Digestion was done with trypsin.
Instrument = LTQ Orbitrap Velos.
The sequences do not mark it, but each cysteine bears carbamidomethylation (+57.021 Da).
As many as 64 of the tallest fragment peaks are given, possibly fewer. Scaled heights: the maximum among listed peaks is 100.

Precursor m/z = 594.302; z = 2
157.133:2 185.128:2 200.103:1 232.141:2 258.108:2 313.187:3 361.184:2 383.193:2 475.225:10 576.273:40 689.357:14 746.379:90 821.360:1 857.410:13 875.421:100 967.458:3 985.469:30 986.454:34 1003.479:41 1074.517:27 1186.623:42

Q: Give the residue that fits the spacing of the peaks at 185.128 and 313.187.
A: A difference of 128.059 is observed; it matches glutamine (Q), residue mass 128.059.

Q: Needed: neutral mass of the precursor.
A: 1186.589 Da; that is (m/z − 1.00728) times 2.

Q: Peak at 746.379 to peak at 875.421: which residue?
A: Observed 129.042, residue mass 129.043, matched to glutamate (E).

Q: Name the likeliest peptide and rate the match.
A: {"LAQEGLTNEGR": "99%"}

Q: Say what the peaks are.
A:
875.421: y(8)
746.379: y(7)
1003.479: y(9)
576.273: y(5)
986.454: y(9)-NH3
985.469: y(9)-H2O
1074.517: y(10)
689.357: y(6)
857.410: y(8)-H2O
475.225: y(4)
313.187: b(3)
232.141: y(2)
258.108: internal QE
185.128: b(2)
157.133: a(2)
361.184: y(3)
200.103: internal AQ

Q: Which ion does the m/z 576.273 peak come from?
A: The identity of the m/z 576.273 peak is y(5): the last 5 residues (TNEGR), charge 1+.